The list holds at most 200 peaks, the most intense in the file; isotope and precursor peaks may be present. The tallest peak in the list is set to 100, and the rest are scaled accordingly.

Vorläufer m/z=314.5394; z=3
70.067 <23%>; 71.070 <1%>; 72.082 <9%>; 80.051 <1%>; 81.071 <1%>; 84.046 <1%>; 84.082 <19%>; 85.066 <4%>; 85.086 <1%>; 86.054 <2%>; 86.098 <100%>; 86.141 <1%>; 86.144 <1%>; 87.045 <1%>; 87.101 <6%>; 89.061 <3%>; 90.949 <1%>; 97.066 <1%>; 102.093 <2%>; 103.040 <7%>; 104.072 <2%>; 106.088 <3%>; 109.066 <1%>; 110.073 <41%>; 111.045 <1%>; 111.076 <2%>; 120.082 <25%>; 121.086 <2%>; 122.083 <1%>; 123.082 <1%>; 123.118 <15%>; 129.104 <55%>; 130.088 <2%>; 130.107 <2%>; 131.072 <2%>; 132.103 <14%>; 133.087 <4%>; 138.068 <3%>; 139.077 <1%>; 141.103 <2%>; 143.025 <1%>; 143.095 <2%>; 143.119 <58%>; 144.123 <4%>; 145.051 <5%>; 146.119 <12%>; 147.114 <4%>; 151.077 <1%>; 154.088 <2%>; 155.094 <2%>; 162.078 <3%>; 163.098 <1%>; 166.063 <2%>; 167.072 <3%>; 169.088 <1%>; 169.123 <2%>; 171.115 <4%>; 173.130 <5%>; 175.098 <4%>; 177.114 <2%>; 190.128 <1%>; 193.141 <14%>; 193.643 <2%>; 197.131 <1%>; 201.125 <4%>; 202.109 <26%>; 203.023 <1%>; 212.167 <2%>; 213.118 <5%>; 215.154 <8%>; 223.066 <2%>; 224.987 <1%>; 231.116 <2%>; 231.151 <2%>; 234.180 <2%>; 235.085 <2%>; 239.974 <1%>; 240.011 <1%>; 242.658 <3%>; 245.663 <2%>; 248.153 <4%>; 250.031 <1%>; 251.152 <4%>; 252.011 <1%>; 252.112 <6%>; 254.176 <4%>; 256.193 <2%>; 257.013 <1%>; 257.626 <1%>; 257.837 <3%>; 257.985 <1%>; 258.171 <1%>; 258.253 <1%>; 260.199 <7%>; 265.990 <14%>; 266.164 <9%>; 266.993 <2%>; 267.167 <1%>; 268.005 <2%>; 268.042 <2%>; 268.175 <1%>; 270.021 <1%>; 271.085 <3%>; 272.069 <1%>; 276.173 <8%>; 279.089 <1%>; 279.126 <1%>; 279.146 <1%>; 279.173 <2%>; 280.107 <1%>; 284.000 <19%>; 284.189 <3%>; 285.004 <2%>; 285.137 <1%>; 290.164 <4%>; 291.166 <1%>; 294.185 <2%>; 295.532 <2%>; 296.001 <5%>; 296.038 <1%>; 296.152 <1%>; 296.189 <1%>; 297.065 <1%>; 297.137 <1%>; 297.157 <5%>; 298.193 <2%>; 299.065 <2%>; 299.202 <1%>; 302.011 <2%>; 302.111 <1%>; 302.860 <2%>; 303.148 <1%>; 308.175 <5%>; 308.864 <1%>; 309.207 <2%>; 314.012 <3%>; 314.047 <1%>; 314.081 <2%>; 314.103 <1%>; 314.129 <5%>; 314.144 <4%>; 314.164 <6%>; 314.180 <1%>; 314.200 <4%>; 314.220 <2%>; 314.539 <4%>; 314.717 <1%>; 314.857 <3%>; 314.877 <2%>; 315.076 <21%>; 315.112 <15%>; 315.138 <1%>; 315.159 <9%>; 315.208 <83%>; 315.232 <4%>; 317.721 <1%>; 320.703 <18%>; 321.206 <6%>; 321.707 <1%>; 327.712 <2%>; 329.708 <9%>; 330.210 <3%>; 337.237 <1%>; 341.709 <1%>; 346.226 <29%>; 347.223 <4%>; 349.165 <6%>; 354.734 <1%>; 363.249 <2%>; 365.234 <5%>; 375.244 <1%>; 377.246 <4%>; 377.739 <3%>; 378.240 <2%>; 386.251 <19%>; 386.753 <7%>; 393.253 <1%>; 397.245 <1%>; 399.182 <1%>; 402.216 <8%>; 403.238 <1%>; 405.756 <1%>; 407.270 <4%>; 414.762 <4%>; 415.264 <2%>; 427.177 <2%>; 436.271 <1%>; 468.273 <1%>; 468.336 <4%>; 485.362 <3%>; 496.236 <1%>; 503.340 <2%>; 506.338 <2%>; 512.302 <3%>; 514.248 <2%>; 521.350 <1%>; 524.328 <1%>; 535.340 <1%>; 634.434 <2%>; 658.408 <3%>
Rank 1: KHVFKLGL, 0.50; alternatively GLHKVFKL, 0.40
Different peptides fit this precursor.
Measured neutral mass: 940.596 Da
Fragment annotation (first sequence): 86.098 (imm L/I); 110.073 (imm H); 120.082 (imm F); 84.082 (imm K-NH3); 320.703 (b5++); 132.103 (y1); 72.082 (imm V); 266.164 (b2); 321.206 (b5++ iso1); 365.234 (b3); 171.115 (y2-H2O); 314.539 (precursor+++); 377.246 (b6++); 248.153 (b2-H2O); 347.223 (b3-H2O); 512.302 (b4); 314.877 (precursor+++ iso1); 121.086 (imm F iso1); 111.076 (imm H iso1); 397.245 (b7-NH3++); 267.167 (b2 iso1); 321.707 (b5++ iso2); 375.244 (internal VFK); 308.864 (precursor-NH3+++); 337.237 (a3); 405.756 (b7++); 85.086 (imm K-NH3 iso1)

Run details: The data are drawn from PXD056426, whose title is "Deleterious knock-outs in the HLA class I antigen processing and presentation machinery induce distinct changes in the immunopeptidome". Organism: Homo sapiens. The sample: strain: HAP1; material: cultured cells; extract: HLA class I immunopeptides (W6/32 immunoprecipitation). Take into account that no protease digestion was applied to these peptides. Mass spectrometer: Q Exactive HF. Fragmentation method: HCD.